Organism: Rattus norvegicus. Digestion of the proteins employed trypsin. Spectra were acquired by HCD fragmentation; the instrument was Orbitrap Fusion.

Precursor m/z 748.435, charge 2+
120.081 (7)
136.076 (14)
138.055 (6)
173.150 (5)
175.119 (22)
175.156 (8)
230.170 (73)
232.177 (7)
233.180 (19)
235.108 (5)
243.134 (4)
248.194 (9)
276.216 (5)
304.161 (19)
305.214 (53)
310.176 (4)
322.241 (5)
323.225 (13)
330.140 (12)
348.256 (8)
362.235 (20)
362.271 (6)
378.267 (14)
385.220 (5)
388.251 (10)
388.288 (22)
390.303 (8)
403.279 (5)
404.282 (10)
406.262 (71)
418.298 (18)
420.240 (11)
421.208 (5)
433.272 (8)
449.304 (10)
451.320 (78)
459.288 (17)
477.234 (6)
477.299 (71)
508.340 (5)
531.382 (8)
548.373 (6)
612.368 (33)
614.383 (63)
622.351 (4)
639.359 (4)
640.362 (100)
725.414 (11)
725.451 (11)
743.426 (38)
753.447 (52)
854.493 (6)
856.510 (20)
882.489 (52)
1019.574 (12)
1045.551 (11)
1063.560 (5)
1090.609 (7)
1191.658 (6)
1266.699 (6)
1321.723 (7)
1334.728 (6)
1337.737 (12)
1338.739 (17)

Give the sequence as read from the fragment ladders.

With a charge of 2+, the precursor at m/z 748.435 amounts to 1494.855 Da as a neutral molecule.

Start at 19.018 (water plus a proton) and follow the y series from the C-terminus:
y1 451.320: +432.302 = K(+304.21)
y2 614.383: +163.063 = Y
y3 743.426: +129.043 = E
y4 856.510: +113.084 = L/I
y5 1019.574: +163.064 = Y
y6 1090.609: +71.035 = A
Beyond the last y ion, up to the whole peptide (MH+): 405.25 = T with the terminal +304.21

b ladder as read from the N-terminus, with a proton (1.007) as the base:
b1 406.262: +405.255 = T with the terminal +304.21
b2 477.299: +71.037 = A
b3 640.362: +163.063 = Y
b4 753.447: +113.085 = L/I
b5 882.489: +129.042 = E
b6 1045.551: +163.062 = Y
Beyond the last b ion, up to the whole peptide (MH+, less water): 432.30 = K(+304.21)

For the matched peptide, (tmtpro)-TAYIEYK(tmtpro), the calculated mass is 1494.858 Da. Note that the steps do not separate L from I.

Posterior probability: 99%
What each peak is:
b(3): 640.362
y(1): 451.320
b(1): 406.262
b(2): 477.299
y(2): 614.383
whole tag: 305.214
b(4): 753.447
b(5): 882.489
y(3): 743.426
a(3): 612.368
y(4): 856.510
b(2)-H2O: 459.288
a(1): 378.267
Y immonium: 136.076
y(5): 1019.574
a(4): 725.451
b(6): 1045.551
y(3)-H2O: 725.414
a(2): 449.304
y(6): 1090.609
AYIE internal: 477.234
a(5): 854.493
AY internal: 235.108
IE internal: 243.134
b(3)-H2O: 622.351